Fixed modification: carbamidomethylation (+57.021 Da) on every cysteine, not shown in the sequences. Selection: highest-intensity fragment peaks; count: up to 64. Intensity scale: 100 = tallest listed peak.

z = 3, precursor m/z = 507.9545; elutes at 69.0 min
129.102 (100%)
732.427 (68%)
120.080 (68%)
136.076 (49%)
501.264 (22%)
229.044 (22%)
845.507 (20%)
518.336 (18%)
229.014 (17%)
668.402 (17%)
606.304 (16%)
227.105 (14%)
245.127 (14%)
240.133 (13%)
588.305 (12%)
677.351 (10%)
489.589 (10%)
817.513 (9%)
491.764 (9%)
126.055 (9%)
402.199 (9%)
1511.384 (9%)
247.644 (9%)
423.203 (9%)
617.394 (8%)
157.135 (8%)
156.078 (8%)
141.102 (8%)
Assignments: Imm-Y (136.076) | internal GSEK (402.199) | b4 (518.336) | y6-H2O (588.305) | y6 (606.304) | b5 (617.394) | y7 (677.351) | b6 (732.427) | a7 (817.513) | b7 (845.507)
Rank 1: KLYLVDLAGSEKVS - high, 90%
PTMs: none
Bond coverage: 5 of 13
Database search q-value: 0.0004
Precursor neutral mass: 1520.842 Da

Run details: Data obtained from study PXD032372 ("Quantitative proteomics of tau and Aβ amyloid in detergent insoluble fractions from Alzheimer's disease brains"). Material from Homo sapiens was analysed. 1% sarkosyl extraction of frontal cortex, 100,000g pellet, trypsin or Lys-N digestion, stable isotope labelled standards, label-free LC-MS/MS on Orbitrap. Sample conditions: material: frontal cortex; clinical group: Alzheimer's disease. Proteolysis: Lys-N. Instrument = Orbitrap Eclipse; fragmentation = HCD.